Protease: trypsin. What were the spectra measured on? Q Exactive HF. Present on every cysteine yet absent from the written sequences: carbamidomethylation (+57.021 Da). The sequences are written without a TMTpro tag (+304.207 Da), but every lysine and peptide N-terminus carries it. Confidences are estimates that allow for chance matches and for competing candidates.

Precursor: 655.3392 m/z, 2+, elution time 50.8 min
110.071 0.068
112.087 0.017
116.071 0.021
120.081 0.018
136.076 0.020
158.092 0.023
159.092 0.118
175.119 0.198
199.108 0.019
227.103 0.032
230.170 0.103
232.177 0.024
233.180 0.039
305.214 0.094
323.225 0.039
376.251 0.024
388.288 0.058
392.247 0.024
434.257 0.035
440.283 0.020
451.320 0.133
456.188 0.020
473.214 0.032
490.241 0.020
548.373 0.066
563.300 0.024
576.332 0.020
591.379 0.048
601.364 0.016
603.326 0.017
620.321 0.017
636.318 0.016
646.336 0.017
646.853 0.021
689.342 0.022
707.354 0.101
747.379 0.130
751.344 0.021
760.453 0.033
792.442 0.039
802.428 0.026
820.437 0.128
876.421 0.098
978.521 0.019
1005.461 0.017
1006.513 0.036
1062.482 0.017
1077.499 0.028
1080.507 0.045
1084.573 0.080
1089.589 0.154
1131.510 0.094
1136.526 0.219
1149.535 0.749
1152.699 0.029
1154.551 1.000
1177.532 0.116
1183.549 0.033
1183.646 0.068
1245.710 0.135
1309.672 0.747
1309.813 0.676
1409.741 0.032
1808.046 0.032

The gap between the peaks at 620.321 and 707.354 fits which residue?
The gap equals 87.033 and corresponds to serine (S), which has a residue mass of 87.032.

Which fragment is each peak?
[(175.119, "y1 +R"), (490.241, "y3 +WE"), (603.326, "y4 +L"), (747.379, "y6 +GS"), (876.421, "y7 +E"), (434.257, "b1 +E"), (563.300, "b2 +E"), (620.321, "b3 +G"), (707.354, "b4 +S"), (820.437, "b5 +L"), (1006.513, "b6 +W"), (158.092, "y1-17"), (473.214, "y3-17"), (689.342, "b4-18"), (802.428, "b5-18"), (792.442, "a5"), (978.521, "a6"), (646.336, "parent-18^2"), (1309.672, "parent"), (112.087, "imm. R-17"), (159.092, "imm. W"), (305.214, "intact tag")]

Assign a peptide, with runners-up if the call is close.
- EEGSLWER (prob. 99%)